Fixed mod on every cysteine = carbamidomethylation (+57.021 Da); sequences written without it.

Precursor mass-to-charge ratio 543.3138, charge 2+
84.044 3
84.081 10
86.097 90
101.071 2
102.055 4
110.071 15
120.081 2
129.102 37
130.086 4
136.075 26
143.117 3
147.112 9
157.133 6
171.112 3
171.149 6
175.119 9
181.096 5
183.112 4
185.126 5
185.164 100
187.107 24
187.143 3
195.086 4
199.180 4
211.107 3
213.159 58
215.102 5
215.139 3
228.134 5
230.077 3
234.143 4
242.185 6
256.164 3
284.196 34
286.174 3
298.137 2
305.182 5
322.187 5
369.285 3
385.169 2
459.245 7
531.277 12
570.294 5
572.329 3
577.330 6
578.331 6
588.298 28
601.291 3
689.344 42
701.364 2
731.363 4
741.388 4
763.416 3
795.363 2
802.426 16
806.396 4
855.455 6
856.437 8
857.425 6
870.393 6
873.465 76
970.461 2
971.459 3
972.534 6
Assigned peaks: y(1)+ at 147.112; y(2)+ at 234.143; y(3)+ at 305.182; y(5)+ at 531.277; y(6)+ at 588.298; y(7)+ at 689.344; y(8)+ at 802.426; y(9)+ at 873.465; y(10)+ at 972.534; b(2)+ at 213.159; b(3)+ at 284.196; y(1)-H2O+ at 129.102; y(1)-NH3+ at 130.086; y(9)-H2O+ at 855.455; y(9)-NH3+ at 856.437; a(2)+ at 185.164; int(VA-CO) at 143.117; int(AL-CO) at 157.133; int(VA) at 171.112; int(AL) at 185.126; int(LT-CO) at 187.143; int(LT) at 215.139; int(ALT) at 286.174; int(PEA) at 298.137; int(TGPE) at 385.169; immonium E-H2O at 84.044; immonium K-NH3 at 84.081; immonium L/I at 86.097; immonium E at 102.055
Putative peptide: IVALTGPEASK
Conf.: confident
PTMs: none
Error: +0.2 ppm
Backbone bonds with an ion: 9 of 10
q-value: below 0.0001
From protein: Alanine--tRNA ligase (A0A7M7QGL2)
Location: 753-763

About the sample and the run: The sample originates from Nasonia vitripennis. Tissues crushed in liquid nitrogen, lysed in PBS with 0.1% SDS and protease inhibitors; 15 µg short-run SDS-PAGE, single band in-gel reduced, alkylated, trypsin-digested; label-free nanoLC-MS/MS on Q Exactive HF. enzyme=trypsin. MS instrument: Q Exactive HF.